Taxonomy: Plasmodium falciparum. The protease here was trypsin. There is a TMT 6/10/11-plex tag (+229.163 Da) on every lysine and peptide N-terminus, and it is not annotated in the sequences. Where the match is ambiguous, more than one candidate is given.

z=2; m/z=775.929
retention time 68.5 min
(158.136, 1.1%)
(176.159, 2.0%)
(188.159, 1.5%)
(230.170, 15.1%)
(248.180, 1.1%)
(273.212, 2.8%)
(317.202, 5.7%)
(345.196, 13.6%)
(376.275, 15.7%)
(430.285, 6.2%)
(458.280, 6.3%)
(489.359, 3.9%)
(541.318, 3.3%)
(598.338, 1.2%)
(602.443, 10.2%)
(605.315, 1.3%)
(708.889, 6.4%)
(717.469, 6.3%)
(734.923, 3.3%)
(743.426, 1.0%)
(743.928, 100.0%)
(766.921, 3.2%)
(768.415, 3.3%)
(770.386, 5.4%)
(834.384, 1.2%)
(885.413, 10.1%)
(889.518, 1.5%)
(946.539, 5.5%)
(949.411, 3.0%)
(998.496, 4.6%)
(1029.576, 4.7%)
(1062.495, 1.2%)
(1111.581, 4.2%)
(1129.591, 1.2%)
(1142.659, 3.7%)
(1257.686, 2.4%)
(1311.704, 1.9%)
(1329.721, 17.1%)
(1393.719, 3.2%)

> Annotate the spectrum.
cleaved tag: 230.170
a1: 317.202
b1: 345.196
y1: 376.275
a2: 430.285
b2: 458.280
y2: 489.359
b3-CH4SO: 541.318
b4-CH4SO: 598.338
y3: 602.443
b3: 605.315
y4: 717.469
precursor-CH4SO 2+: 743.928
precursor-H2O 2+: 766.921
b6-CH4SO: 770.386
b6: 834.384
b7-CH4SO: 885.413
y6: 889.518
y7: 946.539
b7: 949.411
b8-CH4SO: 998.496
y8-CH4SO: 1029.576
b8: 1062.495
b9-CH4SO: 1111.581
y9-CH4SO: 1142.659

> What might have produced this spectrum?
- DLM(+15.99)GGDDLIK (very high, 99%)

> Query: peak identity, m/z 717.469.
m/z 717.469 is identified as y4, representing the last 4 residues (DLIK), charge 1+.